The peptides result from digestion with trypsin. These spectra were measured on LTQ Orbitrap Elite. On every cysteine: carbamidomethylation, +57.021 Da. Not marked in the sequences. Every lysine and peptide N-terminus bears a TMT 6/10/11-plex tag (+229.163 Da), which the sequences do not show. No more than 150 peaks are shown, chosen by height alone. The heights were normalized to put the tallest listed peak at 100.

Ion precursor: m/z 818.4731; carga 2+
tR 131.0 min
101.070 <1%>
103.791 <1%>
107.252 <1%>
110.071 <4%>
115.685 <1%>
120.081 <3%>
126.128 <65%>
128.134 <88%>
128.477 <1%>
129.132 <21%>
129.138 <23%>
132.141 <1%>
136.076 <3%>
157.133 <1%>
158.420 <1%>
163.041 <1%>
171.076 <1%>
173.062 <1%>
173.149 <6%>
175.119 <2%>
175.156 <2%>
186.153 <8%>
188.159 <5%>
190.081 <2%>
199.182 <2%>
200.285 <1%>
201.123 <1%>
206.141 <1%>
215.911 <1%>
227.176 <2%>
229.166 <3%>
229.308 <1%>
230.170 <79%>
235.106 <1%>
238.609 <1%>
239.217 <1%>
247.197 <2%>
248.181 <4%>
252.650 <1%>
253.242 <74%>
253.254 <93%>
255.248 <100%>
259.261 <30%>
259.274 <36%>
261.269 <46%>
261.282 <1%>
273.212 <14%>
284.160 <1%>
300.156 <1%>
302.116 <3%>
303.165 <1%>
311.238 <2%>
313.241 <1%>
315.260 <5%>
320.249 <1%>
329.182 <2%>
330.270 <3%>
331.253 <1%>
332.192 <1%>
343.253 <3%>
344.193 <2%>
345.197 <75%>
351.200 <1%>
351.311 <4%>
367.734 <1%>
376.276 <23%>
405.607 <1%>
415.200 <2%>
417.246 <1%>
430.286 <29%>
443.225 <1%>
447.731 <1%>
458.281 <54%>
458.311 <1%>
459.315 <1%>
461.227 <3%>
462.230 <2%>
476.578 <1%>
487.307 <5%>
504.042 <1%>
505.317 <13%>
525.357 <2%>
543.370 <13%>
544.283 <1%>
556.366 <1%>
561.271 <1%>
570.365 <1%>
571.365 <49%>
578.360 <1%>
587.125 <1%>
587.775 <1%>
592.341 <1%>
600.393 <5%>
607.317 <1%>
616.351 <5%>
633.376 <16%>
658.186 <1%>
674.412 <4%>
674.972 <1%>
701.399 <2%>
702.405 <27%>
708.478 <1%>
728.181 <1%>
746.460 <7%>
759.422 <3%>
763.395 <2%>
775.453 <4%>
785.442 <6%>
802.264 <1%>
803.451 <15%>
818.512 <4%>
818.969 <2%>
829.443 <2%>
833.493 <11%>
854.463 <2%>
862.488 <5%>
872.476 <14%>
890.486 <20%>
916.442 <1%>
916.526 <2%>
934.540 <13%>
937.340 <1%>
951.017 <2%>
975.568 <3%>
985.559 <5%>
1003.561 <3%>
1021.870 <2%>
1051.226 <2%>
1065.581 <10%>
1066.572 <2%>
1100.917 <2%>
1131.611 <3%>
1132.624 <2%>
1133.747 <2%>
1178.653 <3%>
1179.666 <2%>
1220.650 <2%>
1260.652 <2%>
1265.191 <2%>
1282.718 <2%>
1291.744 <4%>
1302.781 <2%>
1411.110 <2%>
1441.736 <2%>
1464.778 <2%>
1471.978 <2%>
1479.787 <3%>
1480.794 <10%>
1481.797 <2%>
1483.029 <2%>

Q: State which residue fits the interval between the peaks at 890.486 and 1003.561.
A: The residue matching the gap of 113.075 is leucine or isoleucine (L/I), residue mass 113.084.

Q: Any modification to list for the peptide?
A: Nope.

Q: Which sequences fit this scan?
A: DLLMTSIQEK
Probability: 0.99
Next best: -

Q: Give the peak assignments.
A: {"101.070": "imm(Q)", "126.128": "reporter", "128.134": "reporter", "129.132": "reporter", "129.138": "reporter", "199.182": "LL-28 internal", "201.123": "SI internal", "227.176": "LL internal", "230.170": "whole tag", "329.182": "SIQ internal", "345.197": "b1", "376.276": "y1", "417.246": "y5^2+", "430.286": "a2", "458.281": "b2", "487.307": "y2-18", "505.317": "y2", "543.370": "a3", "571.365": "b3", "616.351": "y3-17", "633.376": "y3", "674.412": "a4", "702.405": "b4", "746.460": "y4", "775.453": "a5", "785.442": "b5-18", "803.451": "b5", "833.493": "y5", "862.488": "a6", "872.476": "b6-18", "890.486": "b6", "916.526": "y6-18", "934.540": "y6", "975.568": "a7", "985.559": "b7-18", "1003.561": "b7", "1065.581": "y7", "1291.744": "y9"}

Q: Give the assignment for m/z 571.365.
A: m/z 571.365 is labelled b3, which refers to the first 3 residues (DLL), charge 1+.

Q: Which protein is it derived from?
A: Extended synaptotagmin-2 (MGAL_10B067209, A0A8B6FLN2), residues 16 to 25.

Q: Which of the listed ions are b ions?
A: b1, b2, b3, b4, b5, b6 and b7.